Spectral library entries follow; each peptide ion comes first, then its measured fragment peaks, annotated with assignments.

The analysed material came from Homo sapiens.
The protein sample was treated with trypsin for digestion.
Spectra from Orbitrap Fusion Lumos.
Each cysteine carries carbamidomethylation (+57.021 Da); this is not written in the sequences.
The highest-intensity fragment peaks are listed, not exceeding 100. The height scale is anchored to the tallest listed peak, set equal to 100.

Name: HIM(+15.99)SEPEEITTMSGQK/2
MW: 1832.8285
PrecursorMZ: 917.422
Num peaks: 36
101.072 4 Imm-Q
110.072 28 Imm-H
113.692 5
122.648 4
129.103 13 y(1)-H2O
130.087 6 y(1)-NH3
138.066 8
147.113 11 y(1)
161.853 5
178.134 8
180.101 6
200.885 6
223.156 100 a(2)
251.151 70 b(2)
316.178 20
332.195 14 y(3)
356.146 8 EPE internal
419.228 23 y(4)
496.273 7
532.253 7 y(5)-H2O
550.267 24 y(5)
596.256 8 b(5)-H2O
614.264 27 b(5)
651.321 14 y(6)
752.358 23 y(7)
802.356 9
873.466 11
885.426 32 p-CH4SO^2
908.424 13 p-H2O^2
969.405 13 b(8)
994.500 9 y(9)
1203.581 8
1220.588 69 y(11)
1436.675 19 y(13)
1519.697 43 y(14)-CH4SO
1583.700 28 y(14)
Chance of being right: 0.99

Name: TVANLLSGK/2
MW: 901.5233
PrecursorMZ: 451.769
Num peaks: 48
101.071 5
110.072 2
128.107 3
129.103 6 y(1)-H2O
130.086 1 y(1)-NH3
136.076 2
147.113 3 y(1)
155.118 2
171.078 1
171.113 2 VA internal
173.129 100 a(2)
183.114 1 b(2)-H2O
186.088 7 AN internal
186.125 1 y(2)-H2O
200.140 2 NL-CO internal
201.124 23 b(2)
204.135 4 y(2)
213.088 2
219.081 2
228.136 2 NL internal
254.150 1 b(3)-H2O
260.198 1
273.161 1
291.168 21 y(3)
291.204 2
299.173 14 ANL internal
305.993 1
323.138 1
341.146 1
367.235 1
384.261 1
386.204 1 b(4)
404.252 11 y(4)
412.255 2 ANLL internal
424.185 2
482.265 1 b(5)-NH3
499.289 1 b(5)
517.337 6 y(5)
545.292 2
556.312 1
614.353 1 y(6)-NH3
631.380 7 y(6)
658.371 1
684.408 2 y(7)-H2O
685.391 3 y(7)-NH3
702.417 54 y(7)
713.381 1
801.485 3 y(8)
Chance of being right: 0.99

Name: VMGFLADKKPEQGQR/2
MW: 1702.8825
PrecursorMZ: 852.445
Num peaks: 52
129.103 9
133.575 3
138.348 4
146.947 4
155.119 5
156.277 5
175.119 6 y(1)
178.295 24
179.439 4
190.517 4
203.121 13 a(2)
231.117 11 b(2)
244.129 7 DK internal
246.610 5
282.800 5
288.139 12 b(3)
291.167 14
318.182 10 GFL internal
319.557 5
336.138 7 MGF internal
389.219 7 GFLA internal
397.213 6
407.214 25 a(4)
415.224 8
435.210 8 b(4)
438.234 10
488.262 13 y(4)
539.286 16
548.298 5 b(5)
579.312 6
581.501 5
591.330 6
635.857 8
668.326 9
676.364 5
708.889 9 y(12)^2
714.357 100 y(6)
734.359 6 b(7)
737.400 31 y(13)^2
802.917 16 y(14)^2
808.401 6
834.433 6
835.420 8
842.452 44 y(7)
843.943 21 p-NH3^2
970.549 58 y(8)
990.558 17 b(9)
1085.577 38 y(9)
1156.614 47 y(10)
1269.697 19 y(11)
1473.779 15 y(13)
1474.816 6
Chance of being right: 0.99

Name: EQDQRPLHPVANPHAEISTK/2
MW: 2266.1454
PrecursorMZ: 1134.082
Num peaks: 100
207.125 3 HP-CO internal
235.120 8 HP internal
248.161 4 y(2)
335.194 12 y(3)
435.201 10 PHAE internal
448.279 17 y(4)
548.285 9 PHAEI internal
559.311 3 y(5)-H2O
577.322 21 y(5)
620.282 3
632.366 6
635.319 4 PHAEIS internal
639.286 3 b(5)-H2O
648.360 26 y(6)
657.299 20 b(5)
687.361 4
693.353 12 b(12)^2
724.386 7
733.366 3 b(13)-NH3^2
741.881 3 b(13)^2
767.425 3
780.923 3
781.426 4
785.419 8 y(7)
788.407 3
796.412 11
801.402 3 b(14)-H2O^2
801.904 7
810.409 16 b(14)^2
815.938 3
816.404 7
831.932 5
832.429 6
837.427 4
839.439 5 a(7)
845.927 16 b(15)^2
846.431 18 b(15)^2 M+1
864.464 4 y(8)-H2O
867.437 10 b(7)
882.472 51 y(8)
896.454 5
896.951 7
901.448 8 b(16)-H2O^2
901.944 14 b(16)-NH3^2
910.450 58 b(16)^2
929.489 5
930.502 6
939.015 8 y(17)-H2O^2
939.511 27 y(17)-NH3^2
944.484 3
948.021 45 y(17)^2
949.504 3
952.994 9
957.987 5 b(17)-H2O^2
958.488 8 b(17)-H2O^2 M+1
960.498 4
966.993 27 b(17)^2
976.501 10 a(8)
979.495 4 y(9)-NH3
986.490 8 b(8)-H2O
987.480 7
992.497 3
996.518 14 y(9)
1001.504 12 b(18)-H2O^2
1002.005 19 b(18)-H2O^2 M+1
1004.496 58 b(8)
1006.031 5
1010.509 11 b(18)^2
1013.567 7
1016.517 3
1030.521 4
1043.021 6
1052.029 7 b(19)-H2O^2
1061.039 13 b(19)^2
1067.552 12 y(10)
1070.047 20
1108.068 3
1112.083 3
1116.076 8
1116.573 18
1125.081 55 p-H2O^2
1125.579 100 p-NH3^2
1172.625 7 a(10)
1200.619 14 b(10)
1243.657 5 a(11)
1244.677 3
1245.665 4 y(12)-H2O
1263.673 34 y(12)
1271.655 16 b(11)
1357.702 7 a(12)
1367.686 6 b(12)-H2O
1368.683 7 b(12)-NH3
1385.696 44 b(12)
1400.735 5 y(13)
1591.807 3 a(14)
1592.820 5 a(14) M+1
1610.868 9 y(15)
1619.802 11 b(14)
1690.842 6 b(15)
1819.886 4 b(16)
Chance of being right: 0.99

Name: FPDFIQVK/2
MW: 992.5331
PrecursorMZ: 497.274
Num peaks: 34
104.053 6
120.081 83 Imm-F
129.103 15 y(1)-H2O
136.076 10
147.113 19 y(1)
173.129 11
175.120 8
185.092 14 PD-CO internal
191.143 7
201.124 9
213.087 19 PD internal
213.993 17
217.134 20 a(2)
219.151 9
255.020 30
266.874 10
284.009 11
360.159 15 b(3)
374.242 15 y(3)
384.187 10
423.741 100 y(7)^2
455.969 23
465.959 10
469.277 9
601.301 16 PDFIQ internal
615.798 9
634.394 29 y(5)
719.415 10
749.421 73 y(6)
764.394 10
818.667 9
846.477 43 y(7)
861.423 13
994.713 10
Chance of being right: 0.99